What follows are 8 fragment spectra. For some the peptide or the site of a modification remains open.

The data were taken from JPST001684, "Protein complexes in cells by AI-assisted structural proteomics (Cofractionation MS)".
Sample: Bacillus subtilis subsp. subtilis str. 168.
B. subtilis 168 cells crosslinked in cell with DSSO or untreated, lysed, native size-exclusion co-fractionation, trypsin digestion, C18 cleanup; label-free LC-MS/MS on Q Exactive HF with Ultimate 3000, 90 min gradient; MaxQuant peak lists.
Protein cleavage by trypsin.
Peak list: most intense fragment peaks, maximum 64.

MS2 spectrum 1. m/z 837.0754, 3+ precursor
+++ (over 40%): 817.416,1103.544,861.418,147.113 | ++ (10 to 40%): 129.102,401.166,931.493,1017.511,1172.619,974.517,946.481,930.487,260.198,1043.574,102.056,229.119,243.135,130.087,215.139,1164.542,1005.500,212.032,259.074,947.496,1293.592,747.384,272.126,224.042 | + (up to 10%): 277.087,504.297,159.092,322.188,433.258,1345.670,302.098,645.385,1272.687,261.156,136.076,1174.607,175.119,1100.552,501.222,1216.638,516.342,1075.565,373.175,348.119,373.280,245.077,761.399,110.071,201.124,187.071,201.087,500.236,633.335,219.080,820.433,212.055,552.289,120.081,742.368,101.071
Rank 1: RYLAENNIEIEM[+15.9949]AEGDEE[+14.0157]LLK
Assignment confidence: 85%
Other contenders: RYLAENNIEIEM[+15.9949]AEGDE[+14.0157]ELLK, 5%
Same sequence; the site is what is uncertain.
Mods: oxidation on M12 and methylation on E18 | Molecular formula: C107H173N27O40S | Error: -0.4 ppm | Matched intensity: 68% | Species: Bacillus subtilis
What each peak is for the first candidate: y1 at 147.113; y2 at 260.198; y3 at 373.280; y4 at 516.342; y5 at 645.385; y7 at 817.416; y8 at 946.481; y9 at 1017.511; y10 at 1164.542; y11 at 1293.592; b3 at 433.258; b4 at 504.297; b5 at 633.335; b6 at 747.384; b7 at 861.418; b8 at 974.517; b9 at 1103.544; b10 at 1216.638; b11 at 1345.670; y1-18 at 129.102; y1-17 at 130.087; y10-64 at 1100.552; internal-EG at 187.071; internal-AE at 201.087; internal-IE-28 at 215.139; internal-M[+15.9949]A at 219.080; internal-IE at 243.135; internal-DE at 245.077; internal-EM[+15.9949]-18 at 259.074; internal-EM[+15.9949] at 277.087; internal-EGD at 302.098; internal-DEE[+14.0157]L at 501.222; immonium E at 102.056; immonium Y at 136.076

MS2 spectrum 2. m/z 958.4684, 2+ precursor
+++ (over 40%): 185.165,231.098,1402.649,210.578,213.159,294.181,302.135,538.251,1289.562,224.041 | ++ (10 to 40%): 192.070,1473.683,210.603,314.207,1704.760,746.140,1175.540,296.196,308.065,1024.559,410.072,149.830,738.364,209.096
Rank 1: LVTEALDN[-17.0265]NPQSIEDFK
Assignment confidence: 30%
Other contenders: LVTEALDNN[-17.0265]PQSIEDFK, 30%; LVTEALDNNPQ[-17.0265]SIEDFK, 10%; anything else, 30%
Same sequence; the site is what is uncertain.
What each peak is for the first candidate: y2 at 294.181; y4 at 538.251; y6 at 738.364; y11 at 1289.562; y12 at 1402.649; y13 at 1473.683; b2 at 213.159; b3 at 314.207; b3-18 at 296.196; a2 at 185.165; internal-TE at 231.098; internal-TEA at 302.135

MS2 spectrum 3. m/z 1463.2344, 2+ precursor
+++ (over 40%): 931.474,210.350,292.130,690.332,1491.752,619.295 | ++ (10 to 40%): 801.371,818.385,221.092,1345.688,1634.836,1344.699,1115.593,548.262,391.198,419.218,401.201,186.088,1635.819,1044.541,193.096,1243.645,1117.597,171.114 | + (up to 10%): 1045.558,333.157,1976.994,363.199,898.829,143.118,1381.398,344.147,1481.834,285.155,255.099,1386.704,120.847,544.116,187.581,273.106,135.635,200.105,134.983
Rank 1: GYAVGQFNLNNLE[+14.0157]FTQAILQAAEE[+14.0157]EK
Assignment confidence: 45%
Other contenders: GYAVGQFNLNNLE[+14.0157]FTQAILQAAEEE[+14.0157]K, 45%
Same sequence; the site is what is uncertain.
Species: Bacillus subtilis
What each peak is for the first candidate: y3 at 419.218; y4 at 548.262; y5 at 619.295; y6 at 690.332; y7 at 818.385; y8 at 931.474; y9 at 1044.541; y10 at 1115.593; y11 at 1243.645; y12 at 1344.699; y13 at 1491.752; y14 at 1634.836; b2 at 221.092; b3 at 292.130; b4 at 391.198; y3-18 at 401.201; y7-17 at 801.371; b18-18 at 1976.994; a2 at 193.096; internal-AV-28 at 143.118; internal-AV at 171.114; internal-GQ at 186.088; internal-QA at 200.105; internal-EE[+14.0157]-18 at 255.099; internal-EE[+14.0157] at 273.106; internal-VGQ at 285.155; internal-GQF at 333.157; internal-AEE[+14.0157] at 344.147

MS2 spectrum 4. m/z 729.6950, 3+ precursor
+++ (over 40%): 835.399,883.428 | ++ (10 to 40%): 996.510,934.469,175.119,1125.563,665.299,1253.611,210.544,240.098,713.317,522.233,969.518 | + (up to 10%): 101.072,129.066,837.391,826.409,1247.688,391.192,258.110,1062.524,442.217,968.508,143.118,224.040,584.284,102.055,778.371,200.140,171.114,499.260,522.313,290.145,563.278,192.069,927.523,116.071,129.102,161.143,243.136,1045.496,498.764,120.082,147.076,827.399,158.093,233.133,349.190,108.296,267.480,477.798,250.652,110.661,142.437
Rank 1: RPNTDELGLEQVGIE[+14.0157]MTDR
Assignment confidence: 90%
Mods: methylation on E15 | Molecular formula: C90H151N27O34S | Error: -0.3 ppm | Matched intensity: 77% | Species: Bacillus subtilis
What each peak is: y1 at 175.119; y2 at 290.145; y3 at 391.192; y4 at 522.233; y5 at 665.299; y6 at 778.371; y7 at 835.399; y8 at 934.469; y9 at 1062.524; b5 at 584.284; b6 at 713.317; b7 at 826.409; b8 at 883.428; b8^2 at 442.217; b9 at 996.510; b9^2 at 498.764; b10 at 1125.563; b10^2 at 563.278; b11 at 1253.611; y1-17 at 158.093; y9-17 at 1045.496; internal-LG-28 at 143.118; internal-LG at 171.114; internal-EQ-18 at 240.098; internal-EL at 243.136; internal-EQ at 258.110; immonium Q at 101.072; immonium E at 102.055

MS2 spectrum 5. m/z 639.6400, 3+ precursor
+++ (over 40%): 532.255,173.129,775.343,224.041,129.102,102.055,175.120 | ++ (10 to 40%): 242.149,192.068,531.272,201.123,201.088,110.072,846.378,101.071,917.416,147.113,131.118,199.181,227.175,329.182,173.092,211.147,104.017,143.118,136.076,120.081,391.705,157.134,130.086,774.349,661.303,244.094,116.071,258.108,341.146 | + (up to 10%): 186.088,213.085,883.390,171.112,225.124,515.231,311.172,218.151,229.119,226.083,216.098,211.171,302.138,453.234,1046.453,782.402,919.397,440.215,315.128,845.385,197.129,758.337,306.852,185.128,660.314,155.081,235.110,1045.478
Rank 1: LQSLQETAEAANEPMQ[+0.9840]R
Assignment confidence: 70%
Other contenders: LQSLQETAEAAN[+0.9840]EPMQR, 30%
Same sequence; the site is what is uncertain.
Species: Bacillus subtilis
What each peak is for the first candidate: y1 at 175.120; y4 at 532.255; y5 at 661.303; y6 at 775.343; y7 at 846.378; y8 at 917.416; y9 at 1046.453; b2 at 242.149; b3 at 329.182; y4-17 at 515.231; b2-17 at 225.124; b3-18 at 311.172; b7-18 at 782.402; internal-ANE at 315.128; internal-NEP at 341.146; immonium Q at 101.071; immonium E at 102.055

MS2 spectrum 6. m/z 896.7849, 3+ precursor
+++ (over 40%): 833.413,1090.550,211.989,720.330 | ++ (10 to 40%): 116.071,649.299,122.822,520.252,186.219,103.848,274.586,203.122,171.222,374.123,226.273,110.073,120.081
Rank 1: E[+14.0157]SIAQVAAISAADEEVGSLIAEAME[+14.0157]R
Assignment confidence: 10%
Other contenders: ESIAQVAAISAADE[+14.0157]EVGSLIAEAME[+14.0157]R, 10%; ESIAQVAAISAADEE[+14.0157]VGSLIAEAME[+14.0157]R, 10%; ESIAQVAAISAAD[+14.0157]EEVGSLIAEAME[+14.0157]R, 5%; anything else, 65%
Same sequence; the site is what is uncertain.
What each peak is for the first candidate: y4 at 520.252; y5 at 649.299; y6 at 720.330; y7 at 833.413; y10 at 1090.550; a1 at 116.071

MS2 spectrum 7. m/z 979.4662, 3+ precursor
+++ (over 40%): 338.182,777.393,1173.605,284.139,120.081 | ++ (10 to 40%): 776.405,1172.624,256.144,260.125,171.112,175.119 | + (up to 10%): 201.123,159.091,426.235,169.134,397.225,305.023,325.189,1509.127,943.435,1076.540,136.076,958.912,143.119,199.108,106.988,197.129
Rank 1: TPVQWDATENGGFTTGTPWIPVAGN[+0.9840]YR
Assignment confidence: 85%
Other contenders: anything else, 15%
Mods: deamidation on N25 | Molecular formula: C133H190N34O42 | Error: -0.3 ppm | Matched intensity: 81% | Species: Bacillus subtilis
What each peak is: y1 at 175.119; y2 at 338.182; y7 at 777.393; y10 at 1173.605; b2 at 199.108; b4 at 426.235; a2 at 171.112; internal-PV-28 at 169.134; internal-PV at 197.129; internal-PW-28 at 256.144; internal-TTG at 260.125; internal-PW at 284.139; internal-PVQ at 325.189; internal-PWI at 397.225; immonium F at 120.081; immonium Y at 136.076; immonium W at 159.091

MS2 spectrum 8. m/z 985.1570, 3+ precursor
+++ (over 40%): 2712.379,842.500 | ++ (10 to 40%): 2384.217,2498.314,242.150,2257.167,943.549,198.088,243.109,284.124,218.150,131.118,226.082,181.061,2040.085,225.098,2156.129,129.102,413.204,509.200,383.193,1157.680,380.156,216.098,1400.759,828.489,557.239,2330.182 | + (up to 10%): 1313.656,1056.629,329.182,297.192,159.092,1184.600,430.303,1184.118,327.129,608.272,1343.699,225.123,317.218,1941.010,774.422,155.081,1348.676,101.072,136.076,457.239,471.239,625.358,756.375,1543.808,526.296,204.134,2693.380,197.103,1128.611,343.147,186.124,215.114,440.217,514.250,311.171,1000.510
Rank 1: none found